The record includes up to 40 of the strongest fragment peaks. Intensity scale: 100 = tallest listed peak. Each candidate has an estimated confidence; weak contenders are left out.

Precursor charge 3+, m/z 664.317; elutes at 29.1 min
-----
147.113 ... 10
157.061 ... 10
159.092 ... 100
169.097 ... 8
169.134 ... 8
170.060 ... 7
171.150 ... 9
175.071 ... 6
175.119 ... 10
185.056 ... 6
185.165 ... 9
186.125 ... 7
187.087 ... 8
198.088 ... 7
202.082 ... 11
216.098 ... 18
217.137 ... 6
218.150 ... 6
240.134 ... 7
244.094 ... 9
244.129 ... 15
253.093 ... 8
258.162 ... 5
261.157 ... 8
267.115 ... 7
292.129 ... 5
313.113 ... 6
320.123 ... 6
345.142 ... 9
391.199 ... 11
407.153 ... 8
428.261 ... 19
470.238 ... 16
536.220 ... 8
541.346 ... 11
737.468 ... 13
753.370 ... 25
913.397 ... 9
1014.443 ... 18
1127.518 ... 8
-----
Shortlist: {"SGVLTNEYITC(+57.02)PWHDAK": 0.99}
Modified residues: carbamidomethylation on C11 | Explained intensity: 55% | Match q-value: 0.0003 | Protein: Apoptosis-inducing factor, putative (PF3D7_0720400, Q8IBP8) | Observed mass: 1989.929 Da | Residues the ladder does not order: S1-V3, L4-Y8, P12-W13, H14-D15
Assignments: 159.09: immonium W | 753.37: y6 | 216.10: internal TN | 1014.44: y8 | 470.24: y4 | 244.13: b3 | 147.11: y1 | 345.14: internal TNE | 913.40: y7 | 244.09: internal NE | 253.09: internal HD | 407.15: internal NEY | 1127.52: y9 | 198.09: internal TN-H2O | 218.15: y2

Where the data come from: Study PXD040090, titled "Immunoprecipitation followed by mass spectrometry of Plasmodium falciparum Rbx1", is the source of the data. Sample source (organism): Plasmodium falciparum 3D7. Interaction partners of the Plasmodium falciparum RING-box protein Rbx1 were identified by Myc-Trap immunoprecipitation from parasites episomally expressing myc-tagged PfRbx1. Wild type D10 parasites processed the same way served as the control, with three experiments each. Parasite lysates (NP-40) immunoprecipitated with Myc-Trap beads; eluates stacked on SDS-PAGE, in-gel trypsin digestion; LC-MS/MS on Q Exactive HF with HCD fragmentation. Recorded for this sample: genotype: episomal PfRbx1-myc expression; treatment: Myc-Trap immunoprecipitation; extract: anti-Myc immunoprecipitate eluate. Protein digestion was performed with trypsin. Instrument used: Q Exactive HF. Fragmentation used: HCD.